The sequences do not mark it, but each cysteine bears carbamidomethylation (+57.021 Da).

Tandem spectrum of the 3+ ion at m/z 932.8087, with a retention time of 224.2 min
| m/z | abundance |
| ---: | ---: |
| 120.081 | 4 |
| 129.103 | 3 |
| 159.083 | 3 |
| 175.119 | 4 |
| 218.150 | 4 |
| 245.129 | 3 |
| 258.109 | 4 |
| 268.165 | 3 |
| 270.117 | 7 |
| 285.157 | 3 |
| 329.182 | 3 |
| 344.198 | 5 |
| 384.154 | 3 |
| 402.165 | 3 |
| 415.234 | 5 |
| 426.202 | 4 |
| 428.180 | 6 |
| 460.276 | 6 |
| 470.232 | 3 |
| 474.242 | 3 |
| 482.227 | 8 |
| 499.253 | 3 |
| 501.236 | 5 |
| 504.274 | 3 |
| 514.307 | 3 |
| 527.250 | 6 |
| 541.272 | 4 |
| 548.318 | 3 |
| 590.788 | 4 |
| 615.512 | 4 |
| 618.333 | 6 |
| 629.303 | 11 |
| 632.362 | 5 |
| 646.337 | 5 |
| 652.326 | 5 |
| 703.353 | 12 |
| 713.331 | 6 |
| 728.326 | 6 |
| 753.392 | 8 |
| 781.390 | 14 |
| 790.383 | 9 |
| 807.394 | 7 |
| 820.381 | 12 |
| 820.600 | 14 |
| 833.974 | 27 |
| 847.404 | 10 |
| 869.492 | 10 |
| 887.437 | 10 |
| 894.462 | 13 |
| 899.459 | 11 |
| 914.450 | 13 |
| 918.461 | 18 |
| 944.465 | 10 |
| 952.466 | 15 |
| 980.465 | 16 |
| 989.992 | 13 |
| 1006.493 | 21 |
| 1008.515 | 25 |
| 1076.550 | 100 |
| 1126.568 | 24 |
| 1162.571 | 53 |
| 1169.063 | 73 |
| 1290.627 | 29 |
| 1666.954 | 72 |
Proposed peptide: DAATSVVHITQESANLDREIADIEAK, high, 90%
PTMs: none
Elemental formula: C117H194N34O45
Matched intensity: 26%
Stretches of unproven order: D1-A3, T4-V6, V7-H8, T10-I20, A21-D22, I23-E24, A25-K26
Marked peaks: 218.150 = y2; 460.276 = y4; 646.337 = y6; 1008.515 = y18++; 1126.568 = y20++; 258.109 = b3; 781.390 = b8; 894.462 = b9; 1169.063 = b22++; 129.103 = y1-H2O; 329.182 = y3-H2O; 629.303 = y6-NH3; 428.180 = b5-H2O; 527.250 = b6-H2O; 753.392 = a8; 402.165 = int(ESAN)

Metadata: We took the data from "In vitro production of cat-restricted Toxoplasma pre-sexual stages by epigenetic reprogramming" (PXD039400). Species in the dataset: Homo sapiens and Toxoplasma gondii RH. Sample details: strain: RH AP2XII-1 mAID / AP2XI-2 mAID; material: infected human foreskin fibroblast cells; genotype: AP2XII-1 and AP2XI-2 conditional double knockdown (auxin-inducible degron); treatment: indole-3-acetic acid (AP2 depletion); time: 48 h; medium: DMEM with 10% fetal bovine serum. Proteins were subjected to digestion with trypsin. Spectrometer: Q Exactive HF.